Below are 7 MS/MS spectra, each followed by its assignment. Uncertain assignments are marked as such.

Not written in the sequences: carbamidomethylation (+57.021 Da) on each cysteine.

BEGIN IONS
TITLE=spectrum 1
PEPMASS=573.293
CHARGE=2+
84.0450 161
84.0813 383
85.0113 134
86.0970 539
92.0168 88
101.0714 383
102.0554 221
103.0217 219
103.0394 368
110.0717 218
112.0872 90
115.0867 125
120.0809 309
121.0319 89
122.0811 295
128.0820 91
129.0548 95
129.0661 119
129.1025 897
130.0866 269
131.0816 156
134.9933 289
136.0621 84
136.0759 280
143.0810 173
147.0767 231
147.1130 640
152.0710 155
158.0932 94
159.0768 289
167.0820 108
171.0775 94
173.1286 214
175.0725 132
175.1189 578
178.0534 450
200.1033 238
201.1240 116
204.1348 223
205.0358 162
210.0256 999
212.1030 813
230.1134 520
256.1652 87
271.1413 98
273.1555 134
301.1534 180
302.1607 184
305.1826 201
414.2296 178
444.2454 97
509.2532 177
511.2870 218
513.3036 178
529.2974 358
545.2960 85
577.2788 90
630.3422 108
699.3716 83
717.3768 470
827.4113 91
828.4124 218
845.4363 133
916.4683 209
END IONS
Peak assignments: none made
Candidates: none found
Measured neutral mass: 1144.571 Da

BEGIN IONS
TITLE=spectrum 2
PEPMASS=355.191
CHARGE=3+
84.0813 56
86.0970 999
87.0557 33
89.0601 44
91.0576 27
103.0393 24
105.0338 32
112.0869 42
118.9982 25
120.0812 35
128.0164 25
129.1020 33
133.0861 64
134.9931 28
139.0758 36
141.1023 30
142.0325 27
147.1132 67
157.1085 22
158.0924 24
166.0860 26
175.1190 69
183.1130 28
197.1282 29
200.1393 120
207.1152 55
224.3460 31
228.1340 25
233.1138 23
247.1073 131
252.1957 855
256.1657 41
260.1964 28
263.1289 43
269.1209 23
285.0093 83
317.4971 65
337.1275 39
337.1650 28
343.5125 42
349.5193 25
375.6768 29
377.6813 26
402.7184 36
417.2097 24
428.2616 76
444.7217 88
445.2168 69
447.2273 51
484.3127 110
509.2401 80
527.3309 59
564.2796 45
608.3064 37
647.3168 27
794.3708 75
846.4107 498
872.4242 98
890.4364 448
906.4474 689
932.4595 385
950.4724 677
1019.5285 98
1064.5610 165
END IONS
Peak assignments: none made
Candidates: unidentified
Measured neutral mass: 1062.551 Da

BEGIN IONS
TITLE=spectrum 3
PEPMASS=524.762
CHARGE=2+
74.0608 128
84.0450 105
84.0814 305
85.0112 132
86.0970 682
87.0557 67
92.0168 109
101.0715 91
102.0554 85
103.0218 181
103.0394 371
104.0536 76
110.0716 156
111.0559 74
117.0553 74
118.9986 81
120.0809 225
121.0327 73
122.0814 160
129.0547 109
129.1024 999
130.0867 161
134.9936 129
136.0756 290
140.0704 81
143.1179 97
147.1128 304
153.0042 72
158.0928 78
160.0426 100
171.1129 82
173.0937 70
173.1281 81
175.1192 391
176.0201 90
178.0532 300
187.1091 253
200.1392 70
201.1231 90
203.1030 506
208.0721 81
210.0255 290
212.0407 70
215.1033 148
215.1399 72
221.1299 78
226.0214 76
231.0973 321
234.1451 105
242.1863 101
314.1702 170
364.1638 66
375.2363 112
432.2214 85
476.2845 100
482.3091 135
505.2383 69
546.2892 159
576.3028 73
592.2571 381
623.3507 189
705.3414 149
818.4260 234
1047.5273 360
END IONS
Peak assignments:
147.1128  y1
234.1451  y2
576.3028  y5
705.3414  y6
818.4260  y7
231.0973  b2
129.1024  y1-H2O
130.0867  y1-NH3
74.0608  a1
203.1030  a2
84.0450  immonium E-H2O
84.0814  immonium K-NH3
86.0970  immonium L/I
87.0557  immonium N
102.0554  immonium E
Candidates:
#1 TELEDNLSK, 0.85
Elemental formula: C43H73N11O19
Calculated mass: 1047.5084 Da
Backbone bonds with an ion: 5 of 8
Measured neutral mass: 1047.509 Da

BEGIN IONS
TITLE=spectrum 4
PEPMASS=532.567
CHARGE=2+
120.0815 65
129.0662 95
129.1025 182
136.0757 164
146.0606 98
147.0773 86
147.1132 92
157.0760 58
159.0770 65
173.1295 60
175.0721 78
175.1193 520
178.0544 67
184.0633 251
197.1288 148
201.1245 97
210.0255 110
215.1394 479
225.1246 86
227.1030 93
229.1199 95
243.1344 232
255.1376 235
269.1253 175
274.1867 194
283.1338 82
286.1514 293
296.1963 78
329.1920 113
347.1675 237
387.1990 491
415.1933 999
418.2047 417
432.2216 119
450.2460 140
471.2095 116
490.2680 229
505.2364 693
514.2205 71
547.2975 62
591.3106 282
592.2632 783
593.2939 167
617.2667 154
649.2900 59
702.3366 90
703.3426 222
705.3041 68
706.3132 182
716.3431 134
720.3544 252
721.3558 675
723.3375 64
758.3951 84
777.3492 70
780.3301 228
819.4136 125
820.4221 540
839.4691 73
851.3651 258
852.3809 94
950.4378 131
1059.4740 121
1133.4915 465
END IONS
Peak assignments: none made
Candidates: not identified
Measured neutral mass: 1063.119 Da

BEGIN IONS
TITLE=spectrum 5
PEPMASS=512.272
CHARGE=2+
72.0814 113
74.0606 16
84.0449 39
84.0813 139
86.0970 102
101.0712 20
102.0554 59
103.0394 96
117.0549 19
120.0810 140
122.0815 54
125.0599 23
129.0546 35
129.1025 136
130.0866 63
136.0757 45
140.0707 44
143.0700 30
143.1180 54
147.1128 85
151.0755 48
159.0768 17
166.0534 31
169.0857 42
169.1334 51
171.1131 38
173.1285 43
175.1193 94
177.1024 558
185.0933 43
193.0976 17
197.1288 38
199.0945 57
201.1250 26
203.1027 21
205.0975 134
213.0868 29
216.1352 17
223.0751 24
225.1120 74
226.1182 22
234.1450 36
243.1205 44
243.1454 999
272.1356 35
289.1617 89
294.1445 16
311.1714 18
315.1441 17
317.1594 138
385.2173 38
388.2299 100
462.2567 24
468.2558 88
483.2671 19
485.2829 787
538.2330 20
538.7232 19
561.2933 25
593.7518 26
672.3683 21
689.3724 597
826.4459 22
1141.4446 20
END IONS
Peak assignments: none made
Candidates: no peptide assigned
Measured neutral mass: 1022.529 Da

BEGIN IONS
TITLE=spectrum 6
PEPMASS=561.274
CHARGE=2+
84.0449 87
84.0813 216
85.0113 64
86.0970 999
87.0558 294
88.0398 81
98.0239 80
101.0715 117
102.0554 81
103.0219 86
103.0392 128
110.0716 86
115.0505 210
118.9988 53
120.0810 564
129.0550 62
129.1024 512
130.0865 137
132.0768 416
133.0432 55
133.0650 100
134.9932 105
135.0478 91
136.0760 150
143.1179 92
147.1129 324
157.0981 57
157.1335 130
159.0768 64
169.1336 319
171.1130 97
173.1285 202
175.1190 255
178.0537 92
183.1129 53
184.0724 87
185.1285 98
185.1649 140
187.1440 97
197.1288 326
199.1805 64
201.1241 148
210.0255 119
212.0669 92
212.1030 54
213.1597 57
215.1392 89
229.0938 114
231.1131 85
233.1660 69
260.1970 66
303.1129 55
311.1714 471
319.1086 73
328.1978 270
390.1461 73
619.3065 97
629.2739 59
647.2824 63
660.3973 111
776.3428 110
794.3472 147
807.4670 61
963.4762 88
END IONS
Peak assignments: none made
Candidates: no confident match
Measured neutral mass: 1120.533 Da

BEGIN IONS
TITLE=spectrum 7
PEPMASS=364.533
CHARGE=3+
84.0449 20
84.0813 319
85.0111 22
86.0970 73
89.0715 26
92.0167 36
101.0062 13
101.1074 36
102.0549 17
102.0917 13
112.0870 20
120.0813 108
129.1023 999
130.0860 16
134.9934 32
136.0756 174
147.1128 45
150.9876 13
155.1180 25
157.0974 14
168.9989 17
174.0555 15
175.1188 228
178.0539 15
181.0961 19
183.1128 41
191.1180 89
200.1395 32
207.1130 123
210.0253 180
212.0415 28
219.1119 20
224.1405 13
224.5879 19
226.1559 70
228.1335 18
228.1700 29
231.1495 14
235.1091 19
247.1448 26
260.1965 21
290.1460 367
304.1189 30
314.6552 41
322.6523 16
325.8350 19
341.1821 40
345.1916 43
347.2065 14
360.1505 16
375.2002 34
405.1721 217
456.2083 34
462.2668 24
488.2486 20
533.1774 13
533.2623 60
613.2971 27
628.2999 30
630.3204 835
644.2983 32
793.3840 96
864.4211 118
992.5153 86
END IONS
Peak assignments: none made
Candidates: unassigned
Measured neutral mass: 1090.577 Da

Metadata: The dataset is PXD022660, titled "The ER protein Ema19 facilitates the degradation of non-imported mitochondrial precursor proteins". Species in the dataset: Chlamydomonas reinhardtii and Saccharomyces cerevisiae. Yeast grown in full glucose medium, glass-bead lysis, GFP-Trap pull-down, on-bead trypsin digest, C18 stage tips; 30 cm C18 column, 90 min gradient, Q Exactive HF, data-dependent top15 HCD. The protein sample was treated with trypsin for digestion. Instrument of acquisition: Q Exactive HF. Fragment peaks have been charge-reduced to 1+ wherever their charge could be determined.